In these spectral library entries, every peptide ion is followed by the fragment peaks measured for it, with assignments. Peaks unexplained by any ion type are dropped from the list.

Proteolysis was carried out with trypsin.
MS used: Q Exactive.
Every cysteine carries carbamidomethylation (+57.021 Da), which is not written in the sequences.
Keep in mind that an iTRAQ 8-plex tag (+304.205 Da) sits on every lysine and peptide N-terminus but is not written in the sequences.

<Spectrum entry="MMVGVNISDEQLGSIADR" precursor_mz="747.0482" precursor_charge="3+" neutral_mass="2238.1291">
<peak_list>
  <ion mz="101.0712" intensity="14.5" ann="imm. Q"/>
  <ion mz="104.0534" intensity="11.8" ann="imm. M"/>
  <ion mz="129.1021" intensity="13.1" ann="VG-CO internal"/>
  <ion mz="157.0968" intensity="12.9" ann="VG internal"/>
  <ion mz="158.0921" intensity="9.6" ann="y1-NH3"/>
  <ion mz="175.1187" intensity="86.5" ann="y1"/>
  <ion mz="187.0715" intensity="9.7" ann="AD internal"/>
  <ion mz="203.0658" intensity="12.7" ann="SD internal"/>
  <ion mz="245.0764" intensity="10.5" ann="DE internal"/>
  <ion mz="271.1392" intensity="12.4" ann="GVN internal"/>
  <ion mz="305.2095" intensity="17.4" ann="intact tag"/>
  <ion mz="332.1082" intensity="10.8" ann="SDE internal"/>
  <ion mz="344.1560" intensity="15.6" ann="y3-NH3"/>
  <ion mz="361.1821" intensity="19.1" ann="y3"/>
  <ion mz="436.2499" intensity="54.4" ann="b1"/>
  <ion mz="474.2656" intensity="10.7" ann="y4"/>
  <ion mz="561.3000" intensity="19.1" ann="y5"/>
  <ion mz="567.2888" intensity="52.8" ann="b2"/>
  <ion mz="618.3187" intensity="100.0" ann="y6"/>
  <ion mz="666.3565" intensity="36.4" ann="b3"/>
  <ion mz="723.3781" intensity="66.6" ann="b4"/>
  <ion mz="731.4016" intensity="43.0" ann="y7"/>
  <ion mz="822.4478" intensity="31.1" ann="b5"/>
  <ion mz="859.4556" intensity="19.6" ann="y8"/>
  <ion mz="936.4894" intensity="52.2" ann="b6"/>
  <ion mz="988.5018" intensity="15.2" ann="y9"/>
  <ion mz="1049.5776" intensity="8.9" ann="b7"/>
  <ion mz="1103.5216" intensity="14.9" ann="y10"/>
  <ion mz="1190.5574" intensity="32.2" ann="y11"/>
</peak_list>
</Spectrum>
How sure: 99%